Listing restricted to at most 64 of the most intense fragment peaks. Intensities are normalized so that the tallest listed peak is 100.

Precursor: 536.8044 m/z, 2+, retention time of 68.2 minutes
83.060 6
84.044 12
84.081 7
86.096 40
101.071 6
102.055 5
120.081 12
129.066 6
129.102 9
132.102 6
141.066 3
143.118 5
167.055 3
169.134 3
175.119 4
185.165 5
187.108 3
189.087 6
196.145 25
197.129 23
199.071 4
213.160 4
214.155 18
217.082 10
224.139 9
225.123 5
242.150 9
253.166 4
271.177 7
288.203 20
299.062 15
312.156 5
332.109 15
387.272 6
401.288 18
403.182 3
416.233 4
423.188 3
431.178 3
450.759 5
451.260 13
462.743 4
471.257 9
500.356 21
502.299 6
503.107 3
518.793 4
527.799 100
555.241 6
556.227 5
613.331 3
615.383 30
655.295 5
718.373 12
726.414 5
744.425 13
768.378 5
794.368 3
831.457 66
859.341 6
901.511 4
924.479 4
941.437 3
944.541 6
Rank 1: QLSEDVIRL [0.75]; or QISEDVIRL [0.20]
I/L variants: identical fragment masses.
Observed mass: 1071.594 Da
Peak annotations under the best match:
m/z 84.044: immonium E-18
m/z 86.096: immonium L/I
m/z 101.071: a1
m/z 102.055: immonium E
m/z 132.102: y1
m/z 185.165: int. VI-28
m/z 189.087: int. SE-28
m/z 199.071: int. SE-18
m/z 213.160: int. VI
m/z 214.155: a2
m/z 217.082: int. SE
m/z 224.139: b2-18
m/z 225.123: b2-17
m/z 242.150: b2
m/z 271.177: y2-17
m/z 288.203: y2
m/z 312.156: b3-17
m/z 332.109: int. SED
m/z 401.288: y3
m/z 416.233: y7^2+
m/z 431.178: int. SEDV
m/z 462.743: b8-17^2+
m/z 471.257: b8^2+
m/z 500.356: y4
m/z 527.799: p-18^2+
m/z 555.241: b5-18
m/z 556.227: b5-17
m/z 615.383: y5
m/z 655.295: b6-17
m/z 726.414: y6-18
m/z 744.425: y6
m/z 768.378: b7-17
m/z 831.457: y7
m/z 924.479: b8-17
m/z 944.541: y8

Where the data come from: Derived from Homo sapiens. Conditions of this sample: run type: fraction series; strain: SK-N-MC expressing HLA-A*02:01; material: cells; health: Ewing sarcoma; treatment: interferon gamma; dose: 100 IU/mL; time: 24 h; extract: HLA class I peptides (bb7.2 immunoprecipitation); fraction: 3. The workflow contained no protease digestion step. Recorded with HCD fragmentation (instrument: Orbitrap Fusion).